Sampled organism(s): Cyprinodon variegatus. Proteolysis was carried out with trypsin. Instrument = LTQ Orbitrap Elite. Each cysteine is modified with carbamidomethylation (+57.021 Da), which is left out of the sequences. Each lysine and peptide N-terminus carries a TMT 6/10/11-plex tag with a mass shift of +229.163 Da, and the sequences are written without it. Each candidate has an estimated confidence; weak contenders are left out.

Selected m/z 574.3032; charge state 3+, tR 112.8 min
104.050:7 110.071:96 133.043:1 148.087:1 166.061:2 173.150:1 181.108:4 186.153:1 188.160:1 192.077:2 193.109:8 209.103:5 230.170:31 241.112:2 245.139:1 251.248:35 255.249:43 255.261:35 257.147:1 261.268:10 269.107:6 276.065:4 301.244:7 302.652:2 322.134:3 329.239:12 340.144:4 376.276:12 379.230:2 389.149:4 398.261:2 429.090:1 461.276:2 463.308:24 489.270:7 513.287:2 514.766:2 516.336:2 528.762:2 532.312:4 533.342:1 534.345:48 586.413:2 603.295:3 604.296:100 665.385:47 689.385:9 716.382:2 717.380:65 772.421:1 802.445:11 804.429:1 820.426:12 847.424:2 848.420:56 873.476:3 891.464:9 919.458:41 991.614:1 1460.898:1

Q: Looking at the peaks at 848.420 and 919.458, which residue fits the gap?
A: The residue matching the gap of 71.038 is alanine (A), residue mass 71.037.

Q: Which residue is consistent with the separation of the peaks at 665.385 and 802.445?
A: The gap amounts to 137.060; the matching residue is histidine (H) at residue mass 137.059.

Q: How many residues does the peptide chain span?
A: 11 residues in total.

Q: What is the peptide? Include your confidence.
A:
  VCDLMAHMASK (99%)

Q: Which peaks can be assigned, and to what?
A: 110.071 Imm-H, 133.043 Imm-C(cam), 181.108 internal-AH-28, 209.103 internal-AH, 230.170 tag ion, 241.112 internal-HM-28, 269.107 internal-HM, 276.065 internal-CD, 301.244 a1, 329.239 b1, 340.144 internal-MAH, 376.276 y1, 389.149 internal-CDL, 461.276 a2, 463.308 y2, 489.270 b2, 516.336 y3-18, 528.762 b7^2, 534.345 y3, 604.296 b3, 665.385 y4, 689.385 a4, 717.380 b4, 802.445 y5, 820.426 a5, 848.420 b5, 873.476 y6, 891.464 a6, 919.458 b6

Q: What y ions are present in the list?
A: y1, y2, y3, y4, y5 and y6.